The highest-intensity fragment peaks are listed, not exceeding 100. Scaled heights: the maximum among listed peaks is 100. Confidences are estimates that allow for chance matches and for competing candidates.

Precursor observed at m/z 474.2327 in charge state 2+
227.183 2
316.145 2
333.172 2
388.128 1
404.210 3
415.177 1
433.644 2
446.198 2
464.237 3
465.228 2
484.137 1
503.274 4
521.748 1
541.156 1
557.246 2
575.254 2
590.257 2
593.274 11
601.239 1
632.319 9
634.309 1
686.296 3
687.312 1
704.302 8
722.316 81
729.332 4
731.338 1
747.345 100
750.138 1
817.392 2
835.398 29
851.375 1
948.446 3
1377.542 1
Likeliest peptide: SIDEVAGEK
P(correct): 0.99
Modified residues: none
Molecular formula: C39H66N10O17
Calculated mass: 946.4607 Da
Precursor error: -10.4 ppm
Share of listed intensity explained: 44%
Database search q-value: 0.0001
Source protein: RRM domain-containing protein (PDIGIT_LOCUS13774, A0A9W4XR55)
Residues: 77-85
Observed mass: 946.451 Da
Order not fixed by the main ion series: S1-I2, G7-K9
Assignments: b3 at 316.145; y3 at 333.172; y4 at 404.210; int(DEVA) at 415.177; p-H2O(2+) at 465.228; y5 at 503.274; y6 at 632.319; y7-H2O at 729.332; y7 at 747.345

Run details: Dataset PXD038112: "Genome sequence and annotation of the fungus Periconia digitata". The analysed material came from Periconia digitata. Recorded for this sample: strain: Y3 (CNCM I-4278); material: mycelium. The enzyme used for digestion was trypsin. Measured on timsTOF Pro.